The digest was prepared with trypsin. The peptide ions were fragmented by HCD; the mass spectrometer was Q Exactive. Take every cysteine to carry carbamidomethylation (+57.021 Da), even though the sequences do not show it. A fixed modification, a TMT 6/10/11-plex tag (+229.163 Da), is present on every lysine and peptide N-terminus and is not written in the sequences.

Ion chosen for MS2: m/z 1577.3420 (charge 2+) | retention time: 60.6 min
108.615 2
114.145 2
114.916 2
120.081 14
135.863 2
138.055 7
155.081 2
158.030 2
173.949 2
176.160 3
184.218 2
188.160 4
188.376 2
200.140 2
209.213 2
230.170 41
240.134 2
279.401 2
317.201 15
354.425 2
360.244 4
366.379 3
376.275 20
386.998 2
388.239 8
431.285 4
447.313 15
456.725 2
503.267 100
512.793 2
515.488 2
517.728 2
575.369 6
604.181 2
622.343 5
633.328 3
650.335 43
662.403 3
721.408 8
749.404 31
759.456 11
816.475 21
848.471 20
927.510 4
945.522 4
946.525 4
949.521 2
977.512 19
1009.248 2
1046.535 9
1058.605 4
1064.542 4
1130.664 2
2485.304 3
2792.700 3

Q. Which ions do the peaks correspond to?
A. 120.081 imm. F | 155.081 internal-GP | 230.170 tag ion | 317.201 b1 | 360.244 a2 | 376.275 y1 | 388.239 b2 | 447.313 y2 | 503.267 b3 | 575.369 y3 | 622.343 a4 | 650.335 b4 | 662.403 y4 | 721.408 a5 | 749.404 b5 | 759.456 y5 | 816.475 y6 | 848.471 b6 | 927.510 y7-H2O | 945.522 y7 | 946.525 y7 iso1 | 949.521 a7 | 977.512 b7 | 1046.535 b8-H2O | 1058.605 y8 | 1064.542 b8

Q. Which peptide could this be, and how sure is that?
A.
#1 SADFVVESIGSEVGTLGFAIEGPSQAK, 0.99

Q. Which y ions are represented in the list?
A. y1, y2, y3, y4, y5, y6, y7 and y8.

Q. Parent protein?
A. Filamin-B (Flnb, Q80X90), residues 567 to 593.

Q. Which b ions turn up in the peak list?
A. b1, b2, b3, b4, b5, b6, b7 and b8.

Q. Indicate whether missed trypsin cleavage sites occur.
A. The peptide contains none.